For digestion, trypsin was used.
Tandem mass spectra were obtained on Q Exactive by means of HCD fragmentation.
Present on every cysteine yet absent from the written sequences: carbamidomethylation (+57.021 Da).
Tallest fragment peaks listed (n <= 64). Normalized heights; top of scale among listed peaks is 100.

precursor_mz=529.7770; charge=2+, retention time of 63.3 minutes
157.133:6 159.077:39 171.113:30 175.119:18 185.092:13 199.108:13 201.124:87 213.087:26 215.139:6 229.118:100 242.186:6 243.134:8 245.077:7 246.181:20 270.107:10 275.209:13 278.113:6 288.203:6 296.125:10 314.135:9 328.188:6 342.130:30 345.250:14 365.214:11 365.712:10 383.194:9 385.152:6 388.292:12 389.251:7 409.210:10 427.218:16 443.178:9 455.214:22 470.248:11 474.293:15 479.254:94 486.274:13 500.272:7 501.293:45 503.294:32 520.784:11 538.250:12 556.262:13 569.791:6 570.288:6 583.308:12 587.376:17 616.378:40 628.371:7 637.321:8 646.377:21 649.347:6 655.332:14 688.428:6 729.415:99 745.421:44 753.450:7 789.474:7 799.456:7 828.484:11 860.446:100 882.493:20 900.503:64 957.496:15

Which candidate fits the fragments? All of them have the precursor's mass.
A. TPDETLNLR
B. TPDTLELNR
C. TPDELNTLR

Chosen: C (TPDELNTLR). Counting the matched b and y ions gives 10 for A, 7 for B and 13 for C.

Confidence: very high
Marked peaks: a2 at 171.113; y1 at 175.119; b2 at 199.108; y2 at 288.203; b3-H2O at 296.125; b3 at 314.135; int(PDE) at 342.130; y3 at 389.251; b4 at 443.178; int(PDEL) at 455.214; y8-H2O^2 at 470.248; y8^2 at 479.254; y4 at 503.294; b5-H2O at 538.250; b5 at 556.262; y5 at 616.378; y6 at 745.421; y7 at 860.446; y8 at 957.496